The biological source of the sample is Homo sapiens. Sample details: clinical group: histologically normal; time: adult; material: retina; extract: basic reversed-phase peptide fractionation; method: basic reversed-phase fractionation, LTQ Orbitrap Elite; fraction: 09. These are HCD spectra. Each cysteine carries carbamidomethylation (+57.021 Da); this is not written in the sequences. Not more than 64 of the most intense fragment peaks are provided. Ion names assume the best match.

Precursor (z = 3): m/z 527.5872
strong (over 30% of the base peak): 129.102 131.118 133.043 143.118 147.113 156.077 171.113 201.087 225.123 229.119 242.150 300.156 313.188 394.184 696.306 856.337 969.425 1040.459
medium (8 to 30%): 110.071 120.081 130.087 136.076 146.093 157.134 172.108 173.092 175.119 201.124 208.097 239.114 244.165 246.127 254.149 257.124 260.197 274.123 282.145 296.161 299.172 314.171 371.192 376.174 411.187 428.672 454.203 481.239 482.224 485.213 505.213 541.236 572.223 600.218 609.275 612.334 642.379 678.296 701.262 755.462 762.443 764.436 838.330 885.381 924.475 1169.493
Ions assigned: y(1) 156.077, y(2) 257.124, y(3) 394.184, y(5) 609.275, y(6) 696.306, y(7) 856.337, y(7)^2 428.672, y(8) 969.425, y(8)^2 485.213, y(9) 1040.459, y(10) 1169.493, b(2) 242.150, b(3) 313.188, b(6) 612.334, y(2)-18 239.114, y(3)-18 376.174, y(4)-17 505.213, y(6)-18 678.296, y(7)-18 838.330, b(2)-17 225.123, b(3)-17 296.161, int AV-28 143.118, int AV 171.113, int EA-28 173.092, int EA 201.087, int VE-28 201.124, int VE 229.119, int LC-28 246.127, int LC 274.123, int AVE-18 282.145, int QAV 299.172, int AVE 300.156, int EAL 314.171, int AVEA 371.192, int SQHT 454.203, imm H 110.071, imm C(cam) 133.043
Top hit: LQAVEALCSSQHTH [0.99]
PTMs: only the fixed ones; Calculated mass: 1579.7413 Da; Explained intensity: 67%; Bonds covered: 11 of 13; Protein: CAP-Gly domain-containing linker protein 2 (CLIP2, Q9UDT6); Taxon: Homo sapiens